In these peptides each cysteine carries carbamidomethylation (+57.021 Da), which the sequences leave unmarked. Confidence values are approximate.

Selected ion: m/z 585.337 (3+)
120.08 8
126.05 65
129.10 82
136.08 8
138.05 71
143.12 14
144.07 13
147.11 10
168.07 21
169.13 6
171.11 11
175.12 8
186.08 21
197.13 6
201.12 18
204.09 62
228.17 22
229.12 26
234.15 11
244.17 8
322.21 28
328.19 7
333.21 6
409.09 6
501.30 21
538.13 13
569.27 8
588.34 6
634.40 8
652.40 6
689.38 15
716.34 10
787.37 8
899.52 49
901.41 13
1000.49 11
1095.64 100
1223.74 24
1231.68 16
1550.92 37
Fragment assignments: 147.11 -> y1+ +K; 234.15 -> y2+ +S; 333.21 -> y3+ +V; 501.30 -> y5+ +PA; 588.34 -> y6+ +S; 689.38 -> y7+ +T; 899.52 -> y9+ +PI; 1095.64 -> y11+ +PV; 1223.74 -> y12+ +K; 229.12 -> b2+ +EV; 328.19 -> b3+ +V; 652.40 -> b6+ +KPV; 129.10 -> y1-H2O+; 634.40 -> b6-H2O+; 201.12 -> a2+; 138.05 -> ox HexNAc fragment; 144.07 -> ox HexNAc fragment; 168.07 -> ox HexNAc-2H2O; 186.08 -> ox HexNAc-H2O; 204.09 -> ox HexNAc; 1550.92 -> Y0+; 143.12 -> int(AV-CO); 169.13 -> int(PV-CO); 171.11 -> int(AV); 197.13 -> int(PV); 228.17 -> int(VK)
Candidate sequences: {"EVVKPVPITSPAVSK and O-linked sugar of composition HexNAc1 (+203.079 Da), position not fixed by the fragments": "90%"}
Measured neutral mass: 1752.989 Da

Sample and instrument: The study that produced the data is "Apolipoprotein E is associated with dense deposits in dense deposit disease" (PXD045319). The sample was obtained from Homo sapiens. The protease used was trypsin.